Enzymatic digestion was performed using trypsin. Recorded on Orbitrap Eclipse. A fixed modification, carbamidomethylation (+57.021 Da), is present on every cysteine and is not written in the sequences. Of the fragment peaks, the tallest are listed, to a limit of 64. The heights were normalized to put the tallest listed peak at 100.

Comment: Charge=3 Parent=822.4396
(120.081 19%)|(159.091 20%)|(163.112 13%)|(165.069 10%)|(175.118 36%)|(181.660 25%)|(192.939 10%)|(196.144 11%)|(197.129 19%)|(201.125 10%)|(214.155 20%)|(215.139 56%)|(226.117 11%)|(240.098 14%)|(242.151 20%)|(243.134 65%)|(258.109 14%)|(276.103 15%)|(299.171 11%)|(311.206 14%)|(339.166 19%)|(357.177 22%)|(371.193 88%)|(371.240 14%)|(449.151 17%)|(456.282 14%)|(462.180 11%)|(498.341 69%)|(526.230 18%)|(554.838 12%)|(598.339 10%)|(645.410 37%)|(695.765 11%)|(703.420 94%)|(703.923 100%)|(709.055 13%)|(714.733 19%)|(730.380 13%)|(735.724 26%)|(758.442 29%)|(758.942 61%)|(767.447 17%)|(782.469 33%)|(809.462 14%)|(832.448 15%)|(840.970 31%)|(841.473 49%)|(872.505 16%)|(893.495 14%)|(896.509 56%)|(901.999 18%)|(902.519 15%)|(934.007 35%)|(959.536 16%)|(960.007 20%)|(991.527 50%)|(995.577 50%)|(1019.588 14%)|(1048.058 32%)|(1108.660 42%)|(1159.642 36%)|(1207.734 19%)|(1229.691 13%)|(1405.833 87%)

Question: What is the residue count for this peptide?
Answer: The peptide is 20 residues long.

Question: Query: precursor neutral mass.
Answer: The calculation (m/z − 1.00728) × 3 returns 2464.297 Da.

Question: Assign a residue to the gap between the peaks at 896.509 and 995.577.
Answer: It works out to 99.068, which fits valine (V) (residue mass 99.068).

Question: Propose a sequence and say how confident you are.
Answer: LEQLDWM(ox)QPTVLVNHFPLLR, 0.99

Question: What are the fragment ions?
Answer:
175.118,y1
498.341,y4
645.410,y5
782.469,y6
896.509,y7
995.577,y8
1108.660,y9
554.838,y9^2
1207.734,y10
1405.833,y12
703.420,y12^2
767.447,y13^2
840.970,y14^2
934.007,y15^2
991.527,y16^2
1048.058,y17^2
243.134,b2
371.193,b3
758.442,y13-H2O^2
758.942,y13-NH3^2
832.448,y14-NH3^2
215.139,a2
201.125,int TV
214.155,int QL-CO
226.117,int QP
240.098,int EQ-H2O
242.151,int QL
258.109,int EQ
276.103,int M(ox)Q
357.177,int QLD
449.151,int DWM(ox)
462.180,int WM(ox)Q
120.081,F immonium
159.091,W immonium
703.923,y12^2 13C
841.473,y14^2 13C

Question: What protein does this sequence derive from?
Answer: [Acyl-carrier-protein] phosphodiesterase PptH (pptH, I6YEE1), residues 191 to 210.

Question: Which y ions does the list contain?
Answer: y1, y4, y5, y6, y7, y8, y9, y10, y12, y13, y14, y15, y16 and y17.

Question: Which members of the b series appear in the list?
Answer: b2 and b3.

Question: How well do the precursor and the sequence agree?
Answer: Calculation gives m/z 822.4385, hence an error of +1.3 ppm.